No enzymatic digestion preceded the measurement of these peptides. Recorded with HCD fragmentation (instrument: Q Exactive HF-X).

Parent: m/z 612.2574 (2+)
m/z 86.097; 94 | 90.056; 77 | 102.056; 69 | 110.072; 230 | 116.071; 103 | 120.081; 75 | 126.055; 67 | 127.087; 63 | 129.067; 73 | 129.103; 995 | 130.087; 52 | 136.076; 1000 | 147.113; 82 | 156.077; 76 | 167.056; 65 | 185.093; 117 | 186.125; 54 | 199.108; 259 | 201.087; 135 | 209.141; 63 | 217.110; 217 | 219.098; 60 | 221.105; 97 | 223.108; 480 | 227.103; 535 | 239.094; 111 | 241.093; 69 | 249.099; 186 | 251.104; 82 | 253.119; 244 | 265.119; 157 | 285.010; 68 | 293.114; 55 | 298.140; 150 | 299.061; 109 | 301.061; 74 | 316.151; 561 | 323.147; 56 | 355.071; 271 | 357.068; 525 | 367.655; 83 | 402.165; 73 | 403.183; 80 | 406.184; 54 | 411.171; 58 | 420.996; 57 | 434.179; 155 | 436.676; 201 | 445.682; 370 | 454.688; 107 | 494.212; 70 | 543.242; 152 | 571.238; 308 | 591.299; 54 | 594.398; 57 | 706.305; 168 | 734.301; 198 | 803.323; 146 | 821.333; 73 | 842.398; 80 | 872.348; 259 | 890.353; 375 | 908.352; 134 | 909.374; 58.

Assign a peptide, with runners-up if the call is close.
(pyro)-QHGQHYSSPEA - very high, 99%

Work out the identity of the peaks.
90.056	y1
219.098	y2
316.151	y3
403.183	y4
249.099	b2
434.179	b4
571.238	b5
734.301	b6
367.655	b6++
821.333	b7
411.171	b7++
454.688	b8++
201.087	y2-H2O
298.140	y3-H2O
803.323	b7-H2O
402.165	b7-H2O++
890.353	b8-H2O
445.682	b8-H2O++
494.212	b9-H2O++
221.105	a2
406.184	a4
543.242	a5
706.305	a6
185.093	internal SP
199.108	internal PE-CO
223.108	internal YS-CO
227.103	internal PE
251.104	internal YS
323.147	internal HGQ
102.056	immonium E
110.072	immonium H
136.076	immonium Y

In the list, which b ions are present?
b2, b4, b5, b6, b7 and b8.

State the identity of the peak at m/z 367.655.
The peak at m/z 367.655 is the ion b6++, which here means the first 6 residues (QHGQHY), charge 2+.

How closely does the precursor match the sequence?
The m/z calculates to 612.2574, so the error is -0.1 ppm.